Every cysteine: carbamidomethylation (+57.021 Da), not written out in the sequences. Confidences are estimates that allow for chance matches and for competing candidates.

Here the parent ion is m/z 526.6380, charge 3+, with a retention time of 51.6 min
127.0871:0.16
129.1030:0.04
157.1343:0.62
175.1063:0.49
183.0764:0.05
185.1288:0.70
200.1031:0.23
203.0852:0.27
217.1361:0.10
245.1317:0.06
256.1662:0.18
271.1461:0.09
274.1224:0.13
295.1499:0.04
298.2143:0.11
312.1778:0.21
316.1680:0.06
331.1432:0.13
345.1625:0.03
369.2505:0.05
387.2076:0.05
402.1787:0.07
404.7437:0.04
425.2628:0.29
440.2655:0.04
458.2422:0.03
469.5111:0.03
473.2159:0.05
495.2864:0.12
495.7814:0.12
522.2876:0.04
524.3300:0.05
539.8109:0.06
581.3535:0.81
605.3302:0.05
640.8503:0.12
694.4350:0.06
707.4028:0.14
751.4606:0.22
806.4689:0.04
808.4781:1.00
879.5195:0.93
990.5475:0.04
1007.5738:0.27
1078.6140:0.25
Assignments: 312.18 = y2 +HR | 425.26 = y3 +I | 524.33 = y4 +V | 581.35 = y5 +G | 694.44 = y6 +I | 751.46 = y7 +G | 808.48 = y8 +G | 404.74 = y8++ | 879.52 = y9 +A | 440.27 = y9++ | 1007.57 = y10 +Q | 1078.61 = y11 +A | 539.81 = y11++ | 605.33 = y12++ +M | 640.85 = y13++ +A | 185.13 = b2 +LA | 298.21 = b3 +I | 369.25 = b4 +A | 295.15 = y2-NH3 | 990.55 = y10-NH3 | 495.78 = y10-NH3++ | 157.13 = a2 | 200.10 = internal AQ | 203.09 = internal AM | 256.17 = internal AIA | 274.12 = internal AMA | 316.17 = internal IAM | 331.14 = internal MAQ | 387.21 = internal AIAM | 402.18 = internal AMAQ
Hits:
1) LAIAMAQAGGIGVIHR (very strong, 99%)
Modifications: none; Chemical formula: C69H120N22O18S; Explained intensity: 83%; Cleavages seen: 13 of 15; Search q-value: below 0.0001; Neutral mass: 1576.892 Da; Order not shown by the fragments: L1-A2, H15-R16

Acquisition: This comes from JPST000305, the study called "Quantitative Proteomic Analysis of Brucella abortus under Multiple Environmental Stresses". Derived from Brucella abortus. Experimental condition: strain: 104-M; material: cells. Protease: trypsin. Instrument for these spectra: Q Exactive.